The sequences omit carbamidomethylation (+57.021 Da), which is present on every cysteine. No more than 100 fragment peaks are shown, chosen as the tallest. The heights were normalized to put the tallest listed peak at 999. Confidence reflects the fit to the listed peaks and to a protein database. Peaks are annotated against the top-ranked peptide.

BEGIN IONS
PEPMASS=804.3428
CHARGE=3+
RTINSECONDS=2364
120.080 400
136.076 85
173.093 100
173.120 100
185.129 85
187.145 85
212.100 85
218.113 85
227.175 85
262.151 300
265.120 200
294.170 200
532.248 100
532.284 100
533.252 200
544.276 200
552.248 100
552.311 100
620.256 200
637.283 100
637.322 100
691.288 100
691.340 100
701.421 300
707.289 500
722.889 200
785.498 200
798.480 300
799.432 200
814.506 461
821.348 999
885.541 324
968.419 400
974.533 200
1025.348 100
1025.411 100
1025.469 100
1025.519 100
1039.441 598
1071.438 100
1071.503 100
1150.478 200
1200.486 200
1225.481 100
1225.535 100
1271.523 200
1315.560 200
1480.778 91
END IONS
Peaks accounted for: y2 262.151; y5 620.256; y6 707.289; y7 821.348; y8 968.419; y9 1039.441; y11 1315.560; b2 173.093; b8 1025.411; y10-H2O 1150.478; b10-H2O 1225.535; F immonium 120.080; Y immonium 136.076
Likeliest peptide: TAYSYFYEAFEAFNSQDDSR
How sure: 90%
Competing matches: none in contention
PTMs: none; Calculated monoisotopic mass: 2410.0026 Da; Bonds covered: 9 of 19; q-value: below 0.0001; Residues whose order the peaks leave open: T1-A2, Y3-E8, F10-E11, Q16-D18, S19-R20

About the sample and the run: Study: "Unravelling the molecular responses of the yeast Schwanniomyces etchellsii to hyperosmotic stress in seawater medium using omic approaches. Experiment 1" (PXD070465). Cells lysed, protein cleaned on 1D SDS-PAGE gel, trypsin digestion; nanoLC C18, 45 min gradient, TripleTOF 6600plus in SWATH mode, spectral library from gel slices. Recorded for this sample: organism: Schwanniomyces etchellsii; strain: CECT 11406; material: yeast cells. Cleaved with trypsin. What were the spectra measured on? TripleTOF 6600+.